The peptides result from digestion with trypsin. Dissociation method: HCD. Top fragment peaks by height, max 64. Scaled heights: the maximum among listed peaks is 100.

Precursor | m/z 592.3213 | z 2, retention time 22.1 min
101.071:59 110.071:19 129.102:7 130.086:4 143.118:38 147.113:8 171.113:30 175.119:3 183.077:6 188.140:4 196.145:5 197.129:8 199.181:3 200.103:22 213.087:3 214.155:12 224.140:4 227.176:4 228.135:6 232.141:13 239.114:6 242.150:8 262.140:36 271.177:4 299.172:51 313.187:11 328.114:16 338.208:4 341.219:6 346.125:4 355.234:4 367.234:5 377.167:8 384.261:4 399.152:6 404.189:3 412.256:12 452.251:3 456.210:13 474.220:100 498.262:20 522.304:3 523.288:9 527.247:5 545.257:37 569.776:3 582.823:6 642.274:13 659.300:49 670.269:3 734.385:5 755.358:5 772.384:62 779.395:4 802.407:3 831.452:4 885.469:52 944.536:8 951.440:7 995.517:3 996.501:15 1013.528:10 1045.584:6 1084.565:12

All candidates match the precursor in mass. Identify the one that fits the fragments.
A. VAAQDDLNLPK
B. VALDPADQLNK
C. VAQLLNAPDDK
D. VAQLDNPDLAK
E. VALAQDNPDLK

Best fit: C

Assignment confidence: almost certain
Explained peaks: 147.113: y(1) +K; 262.140: y(2) +D; 377.167: y(3) +D; 474.220: y(4) +P; 545.257: y(5) +A; 659.300: y(6) +N; 772.384: y(7) +L; 885.469: y(8) +L; 1013.528: y(9) +Q; 1084.565: y(10) +A; 171.113: b(2) +VA; 299.172: b(3) +Q; 412.256: b(4) +L; 129.102: y(1)-H2O; 130.086: y(1)-NH3; 456.210: y(4)-H2O; 527.247: y(5)-H2O; 642.274: y(6)-NH3; 755.358: y(7)-NH3; 995.517: y(9)-H2O; 996.501: y(9)-NH3; 498.262: y(9)-H2O^2; 143.118: a(2); 271.177: a(3); 384.261: a(4); 199.181: internal LL-CO; 200.103: internal AQ; 213.087: internal PD; 214.155: internal QL-CO; 227.176: internal LL; 228.135: internal LN; 242.150: internal QL; 313.187: internal AQL; 328.114: internal PDD; 341.219: internal LLN; 355.234: internal QLL; 399.152: internal APDD; 101.071: imm(Q)